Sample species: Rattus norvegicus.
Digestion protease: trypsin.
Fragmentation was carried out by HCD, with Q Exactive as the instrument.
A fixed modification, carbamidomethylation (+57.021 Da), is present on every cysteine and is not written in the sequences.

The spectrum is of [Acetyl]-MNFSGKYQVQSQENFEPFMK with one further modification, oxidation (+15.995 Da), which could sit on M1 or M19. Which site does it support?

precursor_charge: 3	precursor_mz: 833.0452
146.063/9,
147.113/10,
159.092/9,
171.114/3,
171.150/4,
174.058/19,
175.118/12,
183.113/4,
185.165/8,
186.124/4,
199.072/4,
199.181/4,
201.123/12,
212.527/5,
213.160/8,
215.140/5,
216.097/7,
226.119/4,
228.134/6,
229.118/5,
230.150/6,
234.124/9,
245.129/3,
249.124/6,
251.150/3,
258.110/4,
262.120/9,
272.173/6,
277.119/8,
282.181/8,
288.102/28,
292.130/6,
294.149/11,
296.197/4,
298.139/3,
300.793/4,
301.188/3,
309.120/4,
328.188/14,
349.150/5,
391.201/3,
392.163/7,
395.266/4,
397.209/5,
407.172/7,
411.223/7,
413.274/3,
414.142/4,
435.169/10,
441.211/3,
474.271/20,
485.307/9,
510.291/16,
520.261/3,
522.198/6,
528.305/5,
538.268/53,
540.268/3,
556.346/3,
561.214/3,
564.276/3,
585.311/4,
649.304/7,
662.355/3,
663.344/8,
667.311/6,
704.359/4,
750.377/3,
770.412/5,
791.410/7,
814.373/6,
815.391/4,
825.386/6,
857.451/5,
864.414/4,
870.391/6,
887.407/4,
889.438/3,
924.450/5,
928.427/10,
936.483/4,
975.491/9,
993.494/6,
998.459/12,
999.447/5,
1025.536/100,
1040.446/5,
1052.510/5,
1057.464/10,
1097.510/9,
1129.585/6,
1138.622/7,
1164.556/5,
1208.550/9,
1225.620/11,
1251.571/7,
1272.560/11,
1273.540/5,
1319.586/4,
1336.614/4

Putting the modification on M19 matches b(1) at 174.058, b(2) at 288.102 and y(4) at 538.268; putting it on M1 does not. [Acetyl]-MNFSGKYQVQSQENFEPFM[Oxidation]K, modified at M19.

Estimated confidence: 0.99
Labelled peaks: 147.113 = y(1); 294.149 = y(2); 441.211 = y(3); 538.268 = y(4); 667.311 = y(5); 814.373 = y(6); 928.427 = y(7); 1057.464 = y(8); 1272.560 = y(10); 174.058 = b(1); 288.102 = b(2); 435.169 = b(3); 522.198 = b(4); 870.391 = b(7); 1097.510 = b(9); 230.150 = y(2)-CH4SO; 277.119 = y(2)-NH3; 474.271 = y(4)-CH4SO; 520.261 = y(4)-H2O; 649.304 = y(5)-H2O; 750.377 = y(6)-CH4SO; 1040.446 = y(8)-NH3; 1336.614 = y(11)-CH4SO; 561.214 = b(5)-H2O; 1208.550 = b(10)-NH3; 146.063 = a(1); 407.172 = a(3); 292.130 = int. FSG; 349.150 = int. NFS; 392.163 = int. PFM[Oxidation]